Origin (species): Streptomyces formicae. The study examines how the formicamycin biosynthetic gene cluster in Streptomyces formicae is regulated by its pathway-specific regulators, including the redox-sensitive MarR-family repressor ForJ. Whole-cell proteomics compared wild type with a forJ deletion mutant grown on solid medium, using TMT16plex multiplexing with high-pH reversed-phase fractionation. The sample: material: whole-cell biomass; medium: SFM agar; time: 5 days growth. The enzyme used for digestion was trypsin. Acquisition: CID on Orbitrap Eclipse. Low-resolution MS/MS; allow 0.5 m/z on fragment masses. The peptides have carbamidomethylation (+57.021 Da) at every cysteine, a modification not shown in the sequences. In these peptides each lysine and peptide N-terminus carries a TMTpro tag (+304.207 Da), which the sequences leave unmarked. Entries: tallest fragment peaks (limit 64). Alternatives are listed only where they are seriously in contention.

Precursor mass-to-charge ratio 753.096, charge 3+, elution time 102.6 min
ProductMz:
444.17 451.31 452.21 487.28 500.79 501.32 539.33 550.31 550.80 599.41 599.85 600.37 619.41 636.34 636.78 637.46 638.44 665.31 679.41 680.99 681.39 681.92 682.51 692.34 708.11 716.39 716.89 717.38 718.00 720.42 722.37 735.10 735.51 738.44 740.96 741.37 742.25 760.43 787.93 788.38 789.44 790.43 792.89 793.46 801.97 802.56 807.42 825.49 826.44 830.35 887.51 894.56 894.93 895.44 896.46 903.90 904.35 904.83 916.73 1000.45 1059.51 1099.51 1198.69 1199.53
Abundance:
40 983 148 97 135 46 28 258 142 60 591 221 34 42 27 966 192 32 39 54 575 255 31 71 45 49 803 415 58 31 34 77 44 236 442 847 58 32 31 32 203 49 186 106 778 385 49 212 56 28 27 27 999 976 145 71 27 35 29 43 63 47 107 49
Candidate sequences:
- LDPEQIVVYASTWK	high, 99%
Modified residues: only the fixed ones | Elemental formula: C93[13C]14H167N19[15N]4O29 | Matched intensity: 64% | Species: Streptomyces formicae | Neutral mass: 2256.266 Da | Order not shown by the fragments: L1-Q5
Ion assignments: y1 at 451.31 | y1 isotope at 452.21 | b6(2+) at 500.79 | b7(2+) at 550.31 | b8(2+) at 599.85 | y2-H2O at 619.41 | y2 at 637.46 | y2 isotope at 638.44 | b9(2+) at 681.39 | b10(2+) at 716.89 | y3-H2O at 720.42 | y3 at 738.44 | b4-H2O at 741.37 | b4-H2O isotope at 742.25 | b11(2+) at 760.43 | b12-H2O(2+) at 801.97 | y4-H2O at 807.42 | y4 at 825.49 | y4 isotope at 826.44 | b5 at 887.51 | b13-H2O(2+) at 894.93 | y5 at 896.46 | y6 at 1059.51 | b8 at 1198.69 | b8 isotope at 1199.53